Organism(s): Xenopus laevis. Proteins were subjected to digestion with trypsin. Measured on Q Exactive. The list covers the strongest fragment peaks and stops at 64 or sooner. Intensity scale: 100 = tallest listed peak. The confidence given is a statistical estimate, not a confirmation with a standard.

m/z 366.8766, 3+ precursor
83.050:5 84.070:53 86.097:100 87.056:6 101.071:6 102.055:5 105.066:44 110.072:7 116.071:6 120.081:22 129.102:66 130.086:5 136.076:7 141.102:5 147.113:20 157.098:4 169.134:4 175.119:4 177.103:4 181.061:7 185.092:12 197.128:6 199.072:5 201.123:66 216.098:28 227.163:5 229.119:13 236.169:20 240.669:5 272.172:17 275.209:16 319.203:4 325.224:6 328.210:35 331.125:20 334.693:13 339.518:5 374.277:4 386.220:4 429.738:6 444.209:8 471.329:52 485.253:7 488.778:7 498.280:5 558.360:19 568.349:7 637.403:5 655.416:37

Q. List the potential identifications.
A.
1) SQDLPSPVKK, very high

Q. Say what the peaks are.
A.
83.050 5 n/a
84.070 53 n/a
86.097 100 Imm-L/I
87.056 6 n/a
101.071 6 Imm-Q
102.055 5 n/a
105.066 44 n/a
110.072 7 n/a
116.071 6 n/a
120.081 22 n/a
129.102 66 y1-H2O
130.086 5 y1-NH3
136.076 7 n/a
141.102 5 n/a
147.113 20 y1
157.098 4 internal PS-CO
169.134 4 internal PV-CO
175.119 4 n/a
177.103 4 n/a
181.061 7 n/a
185.092 12 internal PS
197.128 6 internal PV
199.072 5 b2-NH3
201.123 66 internal DL-CO
216.098 28 b2
227.163 5 n/a
229.119 13 internal DL
236.169 20 y4++
240.669 5 n/a
272.172 17 n/a
275.209 16 y2
319.203 4 y6-H2O++
325.224 6 internal PVK
328.210 35 y6++
331.125 20 b3
334.693 13 n/a
339.518 5 n/a
374.277 4 y3
386.220 4 n/a
429.738 6 n/a
444.209 8 b4
471.329 52 y4
485.253 7 n/a
488.778 7 n/a
498.280 5 n/a
558.360 19 y5
568.349 7 n/a
637.403 5 y6-H2O
655.416 37 y6

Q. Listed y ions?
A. y1, y2, y3, y4, y5 and y6.

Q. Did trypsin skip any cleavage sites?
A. Missed sites: 1, after K9.